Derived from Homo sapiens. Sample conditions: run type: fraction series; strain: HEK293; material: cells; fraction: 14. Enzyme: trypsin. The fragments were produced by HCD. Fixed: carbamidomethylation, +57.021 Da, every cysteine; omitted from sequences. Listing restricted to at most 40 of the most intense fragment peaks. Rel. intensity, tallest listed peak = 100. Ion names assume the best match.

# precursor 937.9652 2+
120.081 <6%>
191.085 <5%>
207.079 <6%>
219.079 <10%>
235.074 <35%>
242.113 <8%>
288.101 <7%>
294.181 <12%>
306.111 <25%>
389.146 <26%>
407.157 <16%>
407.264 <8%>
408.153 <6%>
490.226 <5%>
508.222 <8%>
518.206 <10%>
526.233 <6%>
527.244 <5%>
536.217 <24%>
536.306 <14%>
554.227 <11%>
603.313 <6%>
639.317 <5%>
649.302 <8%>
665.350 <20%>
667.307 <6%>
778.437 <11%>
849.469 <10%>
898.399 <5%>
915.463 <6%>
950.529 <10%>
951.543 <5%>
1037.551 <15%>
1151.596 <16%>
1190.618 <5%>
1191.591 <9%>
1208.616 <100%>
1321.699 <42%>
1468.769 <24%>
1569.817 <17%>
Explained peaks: 294.181 [y2], 407.264 [y3], 536.306 [y4], 665.350 [y5], 778.437 [y6], 849.469 [y7], 950.529 [y8], 1037.551 [y9], 1151.596 [y10], 1208.616 [y11], 1321.699 [y12], 1468.769 [y13], 1569.817 [y14], 219.079 [b2], 306.111 [b3], 407.157 [b4], 554.227 [b5], 667.307 [b6], 1191.591 [y11-NH3], 288.101 [b3-H2O], 389.146 [b4-H2O], 536.217 [b5-H2O], 649.302 [b6-H2O], 191.085 [a2], 526.233 [a5], 639.317 [a6], 120.081 [imm(F)]
Sequences that fit:
- MSSTFIGNSTAIQ[Deamidated]ELFK (confidence 99%)
Mods: deamidation on Q13
Chemical formula: C83H131N19O28S
Monoisotopic mass: 1873.9132 Da
Intensity explained: 81%
Protein: Tubulin beta-3 chain (TUBB3, Q13509)
Residues: 363-379
Residues whose order the peaks leave open: M1-S2, F16-K17